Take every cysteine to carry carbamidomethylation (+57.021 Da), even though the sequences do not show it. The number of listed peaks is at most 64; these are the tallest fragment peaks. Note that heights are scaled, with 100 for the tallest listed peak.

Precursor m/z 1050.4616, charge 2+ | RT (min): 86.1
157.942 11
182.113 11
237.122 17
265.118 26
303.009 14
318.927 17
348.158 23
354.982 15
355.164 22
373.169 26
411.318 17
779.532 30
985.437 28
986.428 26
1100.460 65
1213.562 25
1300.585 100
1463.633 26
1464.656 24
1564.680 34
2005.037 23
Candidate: VGDTYTYSIDGDSNQHEAK, probable
Mods: none
Molecular formula: C88H130N24O36
Monoisotopic mass: 2098.9080 Da
Explained intensity: 64%
Bond coverage: 7 of 18
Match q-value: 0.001
Observed mass: 2098.909 Da
Annotation:
* 237.122 = TY-CO internal
* 265.118 = TY internal
* 355.164 = b4-H2O
* 373.169 = b4
* 985.437 = y9
* 1100.460 = y10
* 1213.562 = y11
* 1300.585 = y12
* 1463.633 = y13
* 1564.680 = y14

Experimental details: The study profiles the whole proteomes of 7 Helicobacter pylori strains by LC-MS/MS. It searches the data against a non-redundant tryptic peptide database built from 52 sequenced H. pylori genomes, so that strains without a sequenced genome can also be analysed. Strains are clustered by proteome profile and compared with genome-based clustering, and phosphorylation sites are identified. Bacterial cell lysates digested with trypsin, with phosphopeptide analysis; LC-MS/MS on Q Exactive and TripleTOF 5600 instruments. The sample: organism: Helicobacter pylori. Proteolysis: trypsin.